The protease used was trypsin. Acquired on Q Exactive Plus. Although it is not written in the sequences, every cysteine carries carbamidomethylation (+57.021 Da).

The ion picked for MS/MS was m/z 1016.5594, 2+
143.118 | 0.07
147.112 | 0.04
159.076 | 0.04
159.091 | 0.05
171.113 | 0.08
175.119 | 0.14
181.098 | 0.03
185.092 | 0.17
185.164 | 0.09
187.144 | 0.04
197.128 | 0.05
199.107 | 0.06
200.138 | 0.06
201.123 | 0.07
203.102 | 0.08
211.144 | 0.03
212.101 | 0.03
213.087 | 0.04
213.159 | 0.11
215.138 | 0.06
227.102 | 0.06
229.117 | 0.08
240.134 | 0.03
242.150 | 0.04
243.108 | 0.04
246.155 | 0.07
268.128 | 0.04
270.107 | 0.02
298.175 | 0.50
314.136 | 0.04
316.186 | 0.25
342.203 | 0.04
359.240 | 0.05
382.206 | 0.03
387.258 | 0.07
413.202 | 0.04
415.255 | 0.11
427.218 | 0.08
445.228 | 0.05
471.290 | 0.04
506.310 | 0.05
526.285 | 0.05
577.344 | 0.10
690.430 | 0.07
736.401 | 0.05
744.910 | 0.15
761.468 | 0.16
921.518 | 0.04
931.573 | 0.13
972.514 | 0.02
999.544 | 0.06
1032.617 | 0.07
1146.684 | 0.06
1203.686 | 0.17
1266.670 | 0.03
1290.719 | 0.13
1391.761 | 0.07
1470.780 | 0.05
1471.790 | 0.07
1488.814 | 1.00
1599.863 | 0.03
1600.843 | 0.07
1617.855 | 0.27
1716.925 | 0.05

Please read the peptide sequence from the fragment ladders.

Precursor: m/z 1016.5594; charge: 2+; neutral mass: 2031.104 Da.

y ladder, starting at 19.018 for water plus a proton, read from the C-terminus:
y1 175.119: +156.101 = R
y2 246.155: +71.036 = A
y3 359.240: +113.085 = L/I
y4 506.310: +147.070 = F
y5 577.344: +71.034 = A
y6 690.430: +113.086 = L/I
y7 761.468: +71.038 = A
y9 931.573: +170.105 = a mass that would fit A + V, or G + L/I
y10 1032.617: +101.044 = T
y12 1203.686: +171.069 = a mass that would fit G + N
y13 1290.719: +87.033 = S
y14 1391.761: +101.042 = T
y15 1488.814: +97.053 = P
y16 1617.855: +129.041 = E
y17 1716.925: +99.070 = V
Subtracting the last y ion from MH+: 315.19 = residues not identified by this step

Starting from a proton (1.007), the b series reads from the N-terminus:
b2 203.102: +202.095 = a mass that would fit A + M, or T + T
b3 316.186: +113.084 = L/I
b4 415.255: +99.069 = V

These steps get as far as {202.095}LVEPTS{171.069}T{170.105}ALAFLAR, leaving the gaps open. I and L are not distinguished.

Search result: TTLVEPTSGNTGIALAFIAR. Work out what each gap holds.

TT accounts for the 202.095 gap (calc. 202.095).
GN accounts for the 171.069 gap (calc. 171.064).
GI accounts for the 170.105 gap (calc. 170.106).
Calculated mass 2031.100 Da; observed 2031.104 Da.

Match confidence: almost certain
Interpreted peaks: y15 (1488.814) | b3-H2O (298.175) | y16 (1617.855) | b3 (316.186) | y12 (1203.686) | b2-H2O (185.092) | y7 (761.468) | y15++ (744.910) | y1 (175.119) | y9 (931.573) | y13 (1290.719) | b4 (415.255) | internal LV (213.159) | y5 (577.344) | internal LV-CO (185.164) | b2 (203.102) | internal VEPT (427.218) | internal GI (171.113) | internal VE (229.117) | internal GI-CO (143.118) | y6 (690.430) | y14 (1391.761) | y2 (246.155) | y10 (1032.617) | y15-NH3 (1471.790) | a4 (387.258) | y16-NH3 (1600.843) | internal VE-CO (201.123) | internal TL (215.138) | internal PT (199.107) | internal EP (227.102) | y4 (506.310) | y3 (359.240) | internal TL-H2O (197.128) | y17 (1716.925) | y15-NH3++ (736.401) | b5-H2O (526.285) | internal LVE (342.203) | internal TL-CO (187.144) | internal GIA (242.150) | internal TG (159.076) | internal PT-H2O (181.098) | y16-H2O (1599.863)